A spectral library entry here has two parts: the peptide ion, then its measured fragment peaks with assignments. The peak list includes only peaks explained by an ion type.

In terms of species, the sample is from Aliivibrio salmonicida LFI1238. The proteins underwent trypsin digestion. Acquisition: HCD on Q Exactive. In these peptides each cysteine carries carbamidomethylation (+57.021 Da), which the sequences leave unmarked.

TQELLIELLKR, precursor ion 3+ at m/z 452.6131
101.071	16	immonium Q
102.055	31	immonium E
158.092	6	y1-NH3
175.119	72	y1
199.180	54	internal LL-CO
202.118	6	a2
212.103	16	b2-H2O
213.087	9	b2-NH3
215.139	74	internal EL-CO
225.123	11	internal EL-H2O
227.175	25	internal LL
230.113	61	b2
240.098	6	internal QE-H2O
243.134	67	internal EL
258.108	7	internal QE
265.194	11	y4^2+
286.187	6	y2-NH3
303.213	24	y2
320.710	18	y5-H2O^2+
329.716	8	y5^2+
338.207	9	internal ELL-H2O
356.217	23	internal ELL
359.155	12	b3
386.257	29	y6^2+
416.297	40	y3
442.800	28	y7^2+
472.240	7	b4
499.342	12	y8^2+
529.381	55	y4
554.858	7	y9-H2O^2+
555.359	9	y9-H2O^2+ iso1
563.862	7	y9^2+
618.886	6	y10-H2O^2+
619.382	12	y10-NH3^2+
640.414	10	y5-H2O
658.424	100	y5
771.507	63	y6
884.591	32	y7
Est. probability: 99%

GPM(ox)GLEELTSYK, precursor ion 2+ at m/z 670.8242
102.055	11	immonium E
127.087	100	a2
129.102	77	y1-H2O
130.086	32	y1-NH3
136.076	63	immonium Y
147.113	54	y1
155.081	48	b2
238.118	23	b3-CH4SO
295.140	8	b4-CH4SO
302.116	18	b3
310.176	25	y2
359.138	14	b4
397.207	32	y3
408.223	24	b5-CH4SO
444.227	21	a5
472.221	8	b5
498.256	30	y4
611.340	19	y5
638.824	15	prec-CH4SO^2+
642.313	18	y11^2+
740.380	19	y6
869.424	38	y7
982.508	10	y8
1039.529	48	y9
1122.566	14	y10-CH4SO
1186.565	7	y10
Est. probability: 99%

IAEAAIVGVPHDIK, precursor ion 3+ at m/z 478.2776
102.055	14	immonium E
110.072	67	immonium H
129.102	51	y1-H2O
130.086	22	y1-NH3
147.113	45	y1
157.134	93	a2
173.092	18	internal AE-CO
185.128	78	b2
185.165	12	internal IV-CO
201.087	49	internal AE
213.160	6	internal IV
235.119	35	internal PH
253.093	10	internal HD
254.113	12	internal AEA-H2O
256.166	20	internal AAI
260.197	26	y2
272.124	64	internal AEA
305.171	13	y5^2+
314.171	11	b3
343.161	31	internal AEAA
350.146	45	internal PHD
357.213	8	y3-H2O
367.197	9	b4-H2O
375.223	16	y3
385.209	10	b4
428.250	8	a5
456.245	19	b5
463.230	16	internal PHDI
512.283	12	y4
569.329	8	b6
591.327	13	y5-H2O
609.335	100	y5
765.424	42	y7
864.493	36	y8
977.578	8	y9
Est. probability: 99%

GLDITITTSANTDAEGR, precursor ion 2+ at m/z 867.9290
143.118	17	a2
171.113	25	b2
175.119	10	y1
187.144	13	internal IT-CO
197.128	9	internal IT-H2O
201.123	20	internal LD-CO
215.139	16	internal IT
229.118	10	internal LD
232.140	25	y2
286.140	71	b3
312.155	14	internal DIT-H2O
330.166	12	internal DIT
361.183	6	y3
371.229	12	a4
399.223	15	b4
432.220	34	y4
472.277	8	a5
482.261	29	b5-H2O
500.271	25	b5
547.246	7	y5
595.345	10	b6-H2O
648.294	7	y6
762.337	17	y7
833.374	31	y8
920.406	47	y9
1021.454	47	y10
1104.490	7	y11-H2O
1122.503	100	y11
1235.587	37	y12
1318.624	3	y13-H2O
1336.635	37	y13
Est. probability: 99%

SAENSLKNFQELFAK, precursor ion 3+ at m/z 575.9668
120.081	67	immonium F
129.102	79	y1-H2O
130.086	19	y1-NH3
131.082	100	a2
147.113	35	y1
159.076	50	b2
173.092	12	internal AE-CO
183.113	6	y3^2+
200.139	15	y2-H2O
201.087	8	internal AE
201.123	13	y2-NH3
202.082	8	internal NS
215.139	19	internal EL-CO
218.150	29	y2
226.082	11	internal EN-H2O
242.186	6	internal LK
243.134	6	internal EL
244.093	7	internal EN
288.119	6	b3
297.156	5	internal NSL-H2O
315.166	5	internal NSL
365.218	21	y3
478.302	12	y4
519.220	5	internal NFQE
562.808	7	y9^2+
607.345	14	y5
711.378	5	y12-NH3^2+
718.376	8	y6-NH3
719.887	7	y12^2+
735.409	8	y6
775.902	8	y13-NH3^2+
784.405	6	y13^2+
784.908	7	y13^2+ iso1
882.472	8	y7
996.514	17	y8
1124.609	8	y9
Est. probability: 99%